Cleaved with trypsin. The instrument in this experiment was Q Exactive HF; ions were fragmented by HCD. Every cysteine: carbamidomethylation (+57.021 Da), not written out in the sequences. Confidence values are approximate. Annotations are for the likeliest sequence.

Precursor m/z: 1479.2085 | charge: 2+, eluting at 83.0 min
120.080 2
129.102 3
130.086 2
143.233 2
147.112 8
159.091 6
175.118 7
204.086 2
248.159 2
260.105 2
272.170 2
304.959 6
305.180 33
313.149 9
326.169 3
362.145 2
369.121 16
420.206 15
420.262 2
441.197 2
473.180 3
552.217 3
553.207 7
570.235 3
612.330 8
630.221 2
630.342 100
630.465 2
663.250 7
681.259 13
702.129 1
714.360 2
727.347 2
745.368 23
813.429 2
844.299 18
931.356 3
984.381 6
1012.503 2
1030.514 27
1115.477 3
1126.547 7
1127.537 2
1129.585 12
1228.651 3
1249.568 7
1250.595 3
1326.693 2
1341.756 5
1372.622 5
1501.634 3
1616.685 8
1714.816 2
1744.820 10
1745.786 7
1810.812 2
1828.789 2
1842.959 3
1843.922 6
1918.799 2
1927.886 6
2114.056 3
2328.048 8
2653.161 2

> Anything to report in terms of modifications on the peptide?
Yes, it bears cyclisation to pyroglutamate on the N-terminus.

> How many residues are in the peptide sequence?
Its length is 26 residues.

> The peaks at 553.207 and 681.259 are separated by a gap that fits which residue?
The gap equals 128.052 and corresponds to glutamine (Q), which has a residue mass of 128.059.

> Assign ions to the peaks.
147.112	y(1)
248.159	y(2)
305.180	y(3)
420.206	y(4)
630.342	y(6)
745.368	y(7)
1030.514	y(9)
1129.585	y(10)
1228.651	y(11)
369.121	b(3)
553.207	b(5)
681.259	b(6)
931.356	b(8)
1115.477	b(10)
1372.622	b(12)
1616.685	b(14)
1927.886	b(17)
129.102	y(1)-H2O
130.086	y(1)-NH3
612.330	y(6)-H2O
1012.503	y(9)-H2O
663.250	b(6)-H2O
984.381	b(9)-H2O
1810.812	b(16)-H2O
313.149	int PSQ
326.169	int DPL
441.197	int DPLD
473.180	int CPSQ
570.235	int PCPSQ
159.091	imm W

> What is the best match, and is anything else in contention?
[Gln->pyro-Glu]-QPCPSQYSAIKEEDLVVWVDPLDGTK
Posterior probability: 0.99

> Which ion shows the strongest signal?
m/z 630.342 is assigned as y(6), that is, the last 6 residues (PLDGTK), charge 1+.